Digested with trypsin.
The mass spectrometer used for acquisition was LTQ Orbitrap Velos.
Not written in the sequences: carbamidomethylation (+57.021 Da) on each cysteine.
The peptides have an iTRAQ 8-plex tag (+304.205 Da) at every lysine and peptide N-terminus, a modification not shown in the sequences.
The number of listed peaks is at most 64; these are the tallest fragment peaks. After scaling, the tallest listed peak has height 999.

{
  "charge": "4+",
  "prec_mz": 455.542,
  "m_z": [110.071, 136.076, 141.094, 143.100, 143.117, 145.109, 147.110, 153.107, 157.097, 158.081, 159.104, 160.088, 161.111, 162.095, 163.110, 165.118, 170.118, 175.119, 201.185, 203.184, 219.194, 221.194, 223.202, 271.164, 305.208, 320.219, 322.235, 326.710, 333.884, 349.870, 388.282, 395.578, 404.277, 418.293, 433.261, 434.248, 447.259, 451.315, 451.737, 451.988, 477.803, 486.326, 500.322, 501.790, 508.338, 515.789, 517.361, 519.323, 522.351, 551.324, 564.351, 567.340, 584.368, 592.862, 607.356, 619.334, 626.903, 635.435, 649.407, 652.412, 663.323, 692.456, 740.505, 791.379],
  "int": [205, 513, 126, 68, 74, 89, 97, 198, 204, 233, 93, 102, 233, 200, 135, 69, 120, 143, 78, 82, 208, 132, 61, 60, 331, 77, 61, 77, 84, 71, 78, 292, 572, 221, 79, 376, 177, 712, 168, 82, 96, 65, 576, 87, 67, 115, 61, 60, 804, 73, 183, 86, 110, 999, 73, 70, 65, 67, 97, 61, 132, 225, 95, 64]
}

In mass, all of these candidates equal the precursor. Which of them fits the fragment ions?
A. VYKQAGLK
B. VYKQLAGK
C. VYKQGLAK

Answer: C (VYKQGLAK). Count the b and y ions that match: 7 for A, 8 for B and 11 for C.

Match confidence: near certain
Ion assignments: 451.315 is y1 | 522.351 is y2 | 635.435 is y3 | 692.456 is y4 | 626.903 is y6++ | 404.277 is b1 | 567.340 is b2 | 500.322 is b3++ | 564.351 is b4++ | 592.862 is b5++ | 649.407 is b6++ | 136.076 is imm(Y) | 305.208 is whole tag